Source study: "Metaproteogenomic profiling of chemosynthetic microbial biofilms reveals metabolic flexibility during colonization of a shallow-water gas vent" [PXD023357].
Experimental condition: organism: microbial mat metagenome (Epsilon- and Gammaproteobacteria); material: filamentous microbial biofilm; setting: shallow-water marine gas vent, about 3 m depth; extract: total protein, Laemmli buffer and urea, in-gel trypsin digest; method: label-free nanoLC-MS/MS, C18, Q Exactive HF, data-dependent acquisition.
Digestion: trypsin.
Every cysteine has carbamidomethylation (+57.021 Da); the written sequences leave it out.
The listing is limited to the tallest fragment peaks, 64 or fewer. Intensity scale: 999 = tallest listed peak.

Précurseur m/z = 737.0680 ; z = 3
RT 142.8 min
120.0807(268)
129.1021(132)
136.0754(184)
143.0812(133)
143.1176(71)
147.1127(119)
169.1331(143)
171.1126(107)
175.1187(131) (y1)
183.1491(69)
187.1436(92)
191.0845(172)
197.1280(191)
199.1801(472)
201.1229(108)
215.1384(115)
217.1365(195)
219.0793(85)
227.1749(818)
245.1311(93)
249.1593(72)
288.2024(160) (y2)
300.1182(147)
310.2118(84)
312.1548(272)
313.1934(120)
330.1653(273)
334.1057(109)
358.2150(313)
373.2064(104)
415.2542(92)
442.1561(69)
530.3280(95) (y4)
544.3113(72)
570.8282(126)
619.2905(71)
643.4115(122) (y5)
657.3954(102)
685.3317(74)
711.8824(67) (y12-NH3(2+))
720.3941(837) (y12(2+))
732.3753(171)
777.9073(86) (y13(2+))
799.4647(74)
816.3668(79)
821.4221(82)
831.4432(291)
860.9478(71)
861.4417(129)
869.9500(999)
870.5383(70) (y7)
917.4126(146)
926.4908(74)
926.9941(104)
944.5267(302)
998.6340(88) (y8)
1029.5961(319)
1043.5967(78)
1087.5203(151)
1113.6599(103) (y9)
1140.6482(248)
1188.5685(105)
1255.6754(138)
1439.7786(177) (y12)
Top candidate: VLMIPTDPNDDKNILLELR
Confidence: 50%
Not ruled out: VLMIPTDPNDDKNIILELR, 50%
These differ only by I and L, which have the same mass.
Measured neutral mass: 2208.182 Da